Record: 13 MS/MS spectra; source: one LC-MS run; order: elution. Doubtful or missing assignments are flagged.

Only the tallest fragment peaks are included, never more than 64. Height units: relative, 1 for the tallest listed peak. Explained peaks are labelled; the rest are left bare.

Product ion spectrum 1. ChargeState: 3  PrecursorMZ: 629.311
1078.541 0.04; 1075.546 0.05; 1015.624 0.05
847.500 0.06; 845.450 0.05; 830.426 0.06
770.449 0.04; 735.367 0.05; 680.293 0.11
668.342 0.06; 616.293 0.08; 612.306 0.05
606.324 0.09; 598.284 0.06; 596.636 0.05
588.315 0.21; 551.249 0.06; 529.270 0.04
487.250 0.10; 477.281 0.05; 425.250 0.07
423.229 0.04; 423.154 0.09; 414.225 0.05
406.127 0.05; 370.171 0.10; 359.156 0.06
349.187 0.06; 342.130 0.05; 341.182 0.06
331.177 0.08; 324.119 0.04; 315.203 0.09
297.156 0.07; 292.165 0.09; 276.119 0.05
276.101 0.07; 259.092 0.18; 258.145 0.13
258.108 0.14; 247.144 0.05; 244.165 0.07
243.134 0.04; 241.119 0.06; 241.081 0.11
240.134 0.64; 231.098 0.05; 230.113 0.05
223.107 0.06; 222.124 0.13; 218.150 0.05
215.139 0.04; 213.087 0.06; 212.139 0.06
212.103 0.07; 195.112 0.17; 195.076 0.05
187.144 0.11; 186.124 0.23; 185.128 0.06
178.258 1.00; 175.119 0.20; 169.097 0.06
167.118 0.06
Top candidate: unassigned
Neutral mass: 1884.911 Da

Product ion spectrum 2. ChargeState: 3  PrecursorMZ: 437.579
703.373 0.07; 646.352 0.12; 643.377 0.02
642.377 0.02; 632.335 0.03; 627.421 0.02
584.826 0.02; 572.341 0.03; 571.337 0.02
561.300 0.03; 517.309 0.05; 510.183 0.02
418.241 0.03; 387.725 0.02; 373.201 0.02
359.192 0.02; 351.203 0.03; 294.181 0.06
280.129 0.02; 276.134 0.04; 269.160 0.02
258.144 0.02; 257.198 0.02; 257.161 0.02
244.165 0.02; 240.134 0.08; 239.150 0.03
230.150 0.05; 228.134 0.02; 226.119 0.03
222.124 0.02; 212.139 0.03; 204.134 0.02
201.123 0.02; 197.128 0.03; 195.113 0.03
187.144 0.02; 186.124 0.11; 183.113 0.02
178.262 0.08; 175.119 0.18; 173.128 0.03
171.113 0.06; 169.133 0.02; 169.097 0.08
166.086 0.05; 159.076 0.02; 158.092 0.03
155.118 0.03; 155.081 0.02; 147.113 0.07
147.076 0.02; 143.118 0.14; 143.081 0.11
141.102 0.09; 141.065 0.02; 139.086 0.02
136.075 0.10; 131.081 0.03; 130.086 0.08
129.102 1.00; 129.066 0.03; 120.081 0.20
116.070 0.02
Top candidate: no confident match
Neutral mass: 1309.715 Da

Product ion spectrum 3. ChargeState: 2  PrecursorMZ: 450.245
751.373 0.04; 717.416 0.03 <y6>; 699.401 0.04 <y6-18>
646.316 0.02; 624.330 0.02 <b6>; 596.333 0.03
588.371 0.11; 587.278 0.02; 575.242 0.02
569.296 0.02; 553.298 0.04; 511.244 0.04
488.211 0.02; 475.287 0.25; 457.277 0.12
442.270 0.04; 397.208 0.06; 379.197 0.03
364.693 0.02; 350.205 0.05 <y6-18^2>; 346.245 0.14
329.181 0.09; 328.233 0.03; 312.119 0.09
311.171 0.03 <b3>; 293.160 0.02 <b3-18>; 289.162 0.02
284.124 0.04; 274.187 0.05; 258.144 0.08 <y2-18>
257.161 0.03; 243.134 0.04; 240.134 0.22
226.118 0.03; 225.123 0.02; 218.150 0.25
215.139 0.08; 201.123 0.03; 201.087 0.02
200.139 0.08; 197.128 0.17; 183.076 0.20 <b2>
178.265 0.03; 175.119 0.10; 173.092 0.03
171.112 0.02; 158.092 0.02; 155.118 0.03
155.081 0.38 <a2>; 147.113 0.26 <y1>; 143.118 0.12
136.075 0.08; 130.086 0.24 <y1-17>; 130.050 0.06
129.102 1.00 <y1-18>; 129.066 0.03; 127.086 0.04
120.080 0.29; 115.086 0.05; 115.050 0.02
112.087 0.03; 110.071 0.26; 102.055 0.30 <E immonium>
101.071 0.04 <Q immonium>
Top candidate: [-17.0265]-QAKLAEEK
ID confidence: tentative
Alternative assignments: -
Neutral mass: 898.475 Da

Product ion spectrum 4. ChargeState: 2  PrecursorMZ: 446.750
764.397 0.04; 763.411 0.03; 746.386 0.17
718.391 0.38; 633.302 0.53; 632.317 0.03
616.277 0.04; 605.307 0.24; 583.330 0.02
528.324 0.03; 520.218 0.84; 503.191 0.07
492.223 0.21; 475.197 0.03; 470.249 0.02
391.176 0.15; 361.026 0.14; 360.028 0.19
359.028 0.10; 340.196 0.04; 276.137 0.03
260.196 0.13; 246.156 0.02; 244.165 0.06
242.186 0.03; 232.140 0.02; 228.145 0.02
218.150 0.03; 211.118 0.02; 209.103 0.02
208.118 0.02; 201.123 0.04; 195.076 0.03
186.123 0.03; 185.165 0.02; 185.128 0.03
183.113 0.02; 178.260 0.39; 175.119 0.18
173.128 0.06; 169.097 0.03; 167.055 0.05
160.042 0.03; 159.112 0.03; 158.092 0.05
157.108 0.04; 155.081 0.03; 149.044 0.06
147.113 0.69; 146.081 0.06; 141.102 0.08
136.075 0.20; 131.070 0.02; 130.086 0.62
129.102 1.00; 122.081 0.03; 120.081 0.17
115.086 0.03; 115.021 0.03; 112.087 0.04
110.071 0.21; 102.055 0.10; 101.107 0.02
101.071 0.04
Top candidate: not identified
Neutral mass: 891.485 Da

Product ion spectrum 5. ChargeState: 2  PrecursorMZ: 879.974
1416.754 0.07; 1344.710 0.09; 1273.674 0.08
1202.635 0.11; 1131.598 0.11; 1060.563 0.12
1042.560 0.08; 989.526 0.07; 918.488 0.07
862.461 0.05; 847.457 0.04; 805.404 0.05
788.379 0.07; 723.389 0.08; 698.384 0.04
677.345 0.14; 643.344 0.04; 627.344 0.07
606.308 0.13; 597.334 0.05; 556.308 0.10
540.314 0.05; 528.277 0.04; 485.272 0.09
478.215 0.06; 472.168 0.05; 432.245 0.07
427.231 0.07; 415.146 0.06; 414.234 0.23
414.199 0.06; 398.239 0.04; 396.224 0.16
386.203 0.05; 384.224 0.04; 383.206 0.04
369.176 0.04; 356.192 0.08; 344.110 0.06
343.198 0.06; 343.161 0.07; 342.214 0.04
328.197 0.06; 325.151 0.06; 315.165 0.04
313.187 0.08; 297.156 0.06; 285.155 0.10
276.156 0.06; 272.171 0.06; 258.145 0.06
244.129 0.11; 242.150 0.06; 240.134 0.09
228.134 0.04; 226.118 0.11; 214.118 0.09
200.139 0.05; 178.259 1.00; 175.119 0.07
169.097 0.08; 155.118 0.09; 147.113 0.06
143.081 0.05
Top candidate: none found
Neutral mass: 1757.933 Da
Some peaks fit a peptide that may have been co-isolated: VDKAAAAAAALQAKSDEK/2 at m/z 879.48, with y1 147.11, y2 276.16, b3 343.20, b4 414.23, y4 478.22, b5 485.27, b6 556.31, y5 606.31, b7 627.34, y6 677.35, b8 698.38, y7 805.40, y8 918.49, y9 989.53, y10 1060.56, y11 1131.60, y12 1202.64, y13 1273.67, y14 1344.71

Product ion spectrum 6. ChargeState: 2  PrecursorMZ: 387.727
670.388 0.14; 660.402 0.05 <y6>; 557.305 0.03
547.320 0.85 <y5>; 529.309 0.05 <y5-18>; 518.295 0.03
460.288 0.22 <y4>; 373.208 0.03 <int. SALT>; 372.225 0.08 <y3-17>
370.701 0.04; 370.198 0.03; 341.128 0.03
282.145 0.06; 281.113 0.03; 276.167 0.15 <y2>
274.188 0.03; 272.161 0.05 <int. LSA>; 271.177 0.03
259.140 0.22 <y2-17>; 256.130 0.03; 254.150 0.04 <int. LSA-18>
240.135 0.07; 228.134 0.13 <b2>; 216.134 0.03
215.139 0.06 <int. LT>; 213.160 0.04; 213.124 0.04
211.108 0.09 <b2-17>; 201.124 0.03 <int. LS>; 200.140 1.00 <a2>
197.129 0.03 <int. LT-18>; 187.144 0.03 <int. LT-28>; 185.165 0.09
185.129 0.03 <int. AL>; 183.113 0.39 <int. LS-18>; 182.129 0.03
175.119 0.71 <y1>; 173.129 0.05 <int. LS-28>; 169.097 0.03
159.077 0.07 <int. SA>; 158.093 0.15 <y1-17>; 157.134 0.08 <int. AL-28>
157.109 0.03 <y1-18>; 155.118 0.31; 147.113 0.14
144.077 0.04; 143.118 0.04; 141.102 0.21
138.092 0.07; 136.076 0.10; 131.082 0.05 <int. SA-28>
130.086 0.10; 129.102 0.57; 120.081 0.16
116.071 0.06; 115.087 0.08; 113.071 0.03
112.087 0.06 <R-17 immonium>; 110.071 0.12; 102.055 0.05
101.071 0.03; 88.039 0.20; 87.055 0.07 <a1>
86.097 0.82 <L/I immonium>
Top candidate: NLSALTR
ID confidence: good
Alternative assignments: -
PTMs: none; Molecular formula: C32H59N11O11; Theoretical neutral mass: 773.4396 Da; Matched intensity: 64%; Species: Homo sapiens; Neutral mass: 773.439 Da

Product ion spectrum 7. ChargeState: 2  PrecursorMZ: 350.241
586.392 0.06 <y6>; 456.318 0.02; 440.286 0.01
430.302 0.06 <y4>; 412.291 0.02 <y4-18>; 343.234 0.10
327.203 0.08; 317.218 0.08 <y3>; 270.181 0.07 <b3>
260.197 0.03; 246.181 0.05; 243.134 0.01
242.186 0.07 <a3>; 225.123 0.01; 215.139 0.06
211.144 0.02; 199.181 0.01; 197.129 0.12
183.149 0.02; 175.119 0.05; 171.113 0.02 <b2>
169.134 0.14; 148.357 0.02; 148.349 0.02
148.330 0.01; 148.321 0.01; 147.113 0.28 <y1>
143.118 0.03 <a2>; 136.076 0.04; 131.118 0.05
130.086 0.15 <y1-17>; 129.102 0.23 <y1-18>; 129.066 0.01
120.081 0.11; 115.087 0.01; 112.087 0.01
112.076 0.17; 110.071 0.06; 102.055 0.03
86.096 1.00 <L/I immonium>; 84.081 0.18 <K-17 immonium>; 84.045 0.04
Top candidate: IGVLIGK
ID confidence: fair
Alternative assignments: IGVLGIK - speculative
Two adjacent residues could be the other way round.
Neutral mass: 698.467 Da

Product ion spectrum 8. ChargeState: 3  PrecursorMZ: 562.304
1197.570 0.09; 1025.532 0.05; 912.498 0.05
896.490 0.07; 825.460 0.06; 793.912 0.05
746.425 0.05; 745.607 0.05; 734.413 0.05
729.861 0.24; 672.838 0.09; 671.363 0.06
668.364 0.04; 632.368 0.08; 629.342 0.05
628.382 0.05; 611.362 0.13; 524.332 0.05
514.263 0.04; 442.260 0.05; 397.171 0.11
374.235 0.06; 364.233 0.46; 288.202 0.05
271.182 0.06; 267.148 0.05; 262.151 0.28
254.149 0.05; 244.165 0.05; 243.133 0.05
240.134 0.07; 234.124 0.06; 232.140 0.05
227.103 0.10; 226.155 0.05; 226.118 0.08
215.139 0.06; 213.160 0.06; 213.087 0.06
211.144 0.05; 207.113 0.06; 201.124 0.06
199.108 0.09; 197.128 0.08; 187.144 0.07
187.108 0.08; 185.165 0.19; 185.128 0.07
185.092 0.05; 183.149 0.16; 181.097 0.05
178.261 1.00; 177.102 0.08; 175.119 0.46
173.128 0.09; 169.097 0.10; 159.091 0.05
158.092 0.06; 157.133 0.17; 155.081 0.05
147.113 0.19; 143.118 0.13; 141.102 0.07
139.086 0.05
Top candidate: none found
Neutral mass: 1683.890 Da

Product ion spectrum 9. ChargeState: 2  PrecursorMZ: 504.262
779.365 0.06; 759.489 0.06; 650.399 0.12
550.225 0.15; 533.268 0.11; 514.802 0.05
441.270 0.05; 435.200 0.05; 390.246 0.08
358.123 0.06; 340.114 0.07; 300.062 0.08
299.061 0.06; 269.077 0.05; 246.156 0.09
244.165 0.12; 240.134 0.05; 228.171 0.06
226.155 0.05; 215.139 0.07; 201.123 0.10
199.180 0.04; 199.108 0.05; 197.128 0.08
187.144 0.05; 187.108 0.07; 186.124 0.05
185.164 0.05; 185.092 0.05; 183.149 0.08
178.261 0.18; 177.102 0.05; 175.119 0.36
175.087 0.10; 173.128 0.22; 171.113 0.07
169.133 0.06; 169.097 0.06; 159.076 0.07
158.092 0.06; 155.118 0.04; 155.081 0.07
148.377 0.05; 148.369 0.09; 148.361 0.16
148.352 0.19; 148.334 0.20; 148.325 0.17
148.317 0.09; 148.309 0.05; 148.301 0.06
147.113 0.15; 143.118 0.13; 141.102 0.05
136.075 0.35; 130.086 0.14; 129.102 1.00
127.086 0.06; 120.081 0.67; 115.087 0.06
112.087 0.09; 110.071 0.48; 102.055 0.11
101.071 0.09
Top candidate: unidentified
Neutral mass: 1006.509 Da

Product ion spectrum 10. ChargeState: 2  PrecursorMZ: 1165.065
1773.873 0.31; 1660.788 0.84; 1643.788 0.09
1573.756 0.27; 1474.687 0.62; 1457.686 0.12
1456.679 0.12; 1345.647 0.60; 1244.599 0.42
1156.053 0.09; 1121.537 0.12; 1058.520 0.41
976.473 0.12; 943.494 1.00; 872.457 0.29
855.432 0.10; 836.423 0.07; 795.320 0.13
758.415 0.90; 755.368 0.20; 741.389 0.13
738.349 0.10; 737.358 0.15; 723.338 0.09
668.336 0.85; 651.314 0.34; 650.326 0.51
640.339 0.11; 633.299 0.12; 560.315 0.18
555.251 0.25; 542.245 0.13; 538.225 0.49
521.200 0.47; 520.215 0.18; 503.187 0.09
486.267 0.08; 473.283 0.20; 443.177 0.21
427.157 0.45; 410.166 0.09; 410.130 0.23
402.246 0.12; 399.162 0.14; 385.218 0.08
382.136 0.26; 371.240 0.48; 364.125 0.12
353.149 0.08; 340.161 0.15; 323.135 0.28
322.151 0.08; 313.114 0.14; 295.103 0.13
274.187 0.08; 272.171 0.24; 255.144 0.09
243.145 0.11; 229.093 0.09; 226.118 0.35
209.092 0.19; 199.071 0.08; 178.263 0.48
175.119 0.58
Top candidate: not identified
Neutral mass: 2328.115 Da

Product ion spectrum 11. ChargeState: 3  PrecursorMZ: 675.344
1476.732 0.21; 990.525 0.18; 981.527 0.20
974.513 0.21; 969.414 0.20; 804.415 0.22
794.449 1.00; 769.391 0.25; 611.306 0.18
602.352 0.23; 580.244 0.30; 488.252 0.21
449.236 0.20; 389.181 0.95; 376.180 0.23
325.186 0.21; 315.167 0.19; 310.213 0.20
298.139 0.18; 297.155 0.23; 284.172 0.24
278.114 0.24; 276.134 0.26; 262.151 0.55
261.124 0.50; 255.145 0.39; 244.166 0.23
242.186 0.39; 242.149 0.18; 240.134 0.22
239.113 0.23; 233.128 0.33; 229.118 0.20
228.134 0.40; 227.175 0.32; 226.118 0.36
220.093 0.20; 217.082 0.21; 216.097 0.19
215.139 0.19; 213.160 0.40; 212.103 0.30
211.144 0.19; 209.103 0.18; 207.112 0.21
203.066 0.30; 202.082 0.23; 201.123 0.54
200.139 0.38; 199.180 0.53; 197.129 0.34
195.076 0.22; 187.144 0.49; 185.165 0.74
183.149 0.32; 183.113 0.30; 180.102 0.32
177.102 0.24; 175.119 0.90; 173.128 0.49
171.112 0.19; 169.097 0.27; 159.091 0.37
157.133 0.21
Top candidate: no confident match
Neutral mass: 2023.010 Da

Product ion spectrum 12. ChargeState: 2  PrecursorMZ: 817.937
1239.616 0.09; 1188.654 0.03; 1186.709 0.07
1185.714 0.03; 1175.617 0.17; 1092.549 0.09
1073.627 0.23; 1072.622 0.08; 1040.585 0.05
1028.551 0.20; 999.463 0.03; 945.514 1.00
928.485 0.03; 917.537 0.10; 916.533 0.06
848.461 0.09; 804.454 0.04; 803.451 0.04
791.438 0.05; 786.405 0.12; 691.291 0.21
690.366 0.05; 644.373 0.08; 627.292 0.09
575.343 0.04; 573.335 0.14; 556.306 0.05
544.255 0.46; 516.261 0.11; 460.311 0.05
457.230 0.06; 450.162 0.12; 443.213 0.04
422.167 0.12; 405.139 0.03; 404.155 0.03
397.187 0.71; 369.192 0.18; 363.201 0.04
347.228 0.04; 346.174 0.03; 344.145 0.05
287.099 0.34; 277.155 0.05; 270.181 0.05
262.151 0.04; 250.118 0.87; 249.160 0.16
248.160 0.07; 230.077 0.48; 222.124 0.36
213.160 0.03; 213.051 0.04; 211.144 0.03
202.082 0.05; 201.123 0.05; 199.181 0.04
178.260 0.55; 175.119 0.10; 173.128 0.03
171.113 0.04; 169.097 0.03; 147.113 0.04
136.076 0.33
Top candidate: no confident match
Neutral mass: 1633.859 Da

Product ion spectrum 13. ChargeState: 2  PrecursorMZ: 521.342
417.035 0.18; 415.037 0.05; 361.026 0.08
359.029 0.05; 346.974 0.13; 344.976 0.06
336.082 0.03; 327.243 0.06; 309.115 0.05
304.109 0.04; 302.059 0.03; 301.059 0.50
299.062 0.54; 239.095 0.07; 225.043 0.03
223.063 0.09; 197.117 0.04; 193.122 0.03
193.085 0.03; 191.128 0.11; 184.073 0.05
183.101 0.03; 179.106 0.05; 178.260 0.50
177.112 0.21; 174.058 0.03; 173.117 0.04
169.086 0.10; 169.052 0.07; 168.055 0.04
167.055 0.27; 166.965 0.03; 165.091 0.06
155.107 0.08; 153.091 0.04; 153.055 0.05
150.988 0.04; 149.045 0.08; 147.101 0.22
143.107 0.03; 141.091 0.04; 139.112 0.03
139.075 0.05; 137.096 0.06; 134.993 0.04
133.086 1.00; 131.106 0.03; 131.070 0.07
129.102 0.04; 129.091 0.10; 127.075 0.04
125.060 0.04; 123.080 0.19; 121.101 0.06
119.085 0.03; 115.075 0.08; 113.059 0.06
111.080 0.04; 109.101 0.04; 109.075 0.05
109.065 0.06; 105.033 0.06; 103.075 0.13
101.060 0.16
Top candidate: unknown
Neutral mass: 1040.669 Da

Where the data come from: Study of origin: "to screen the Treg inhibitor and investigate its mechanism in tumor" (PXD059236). In terms of species, the sample is from Homo sapiens. Recorded for this sample: strain: HEK293T expressing RUNX1-Clu-Myc; genotype: overexpression of RUNX1-Clu-Myc; treatment: MG132 then Lanatoside C; dose: MG132 5 µM; time: MG132 1 h, then Lanatoside C 6 h. The digestion used trypsin. Instrument: Orbitrap Fusion Lumos, HCD.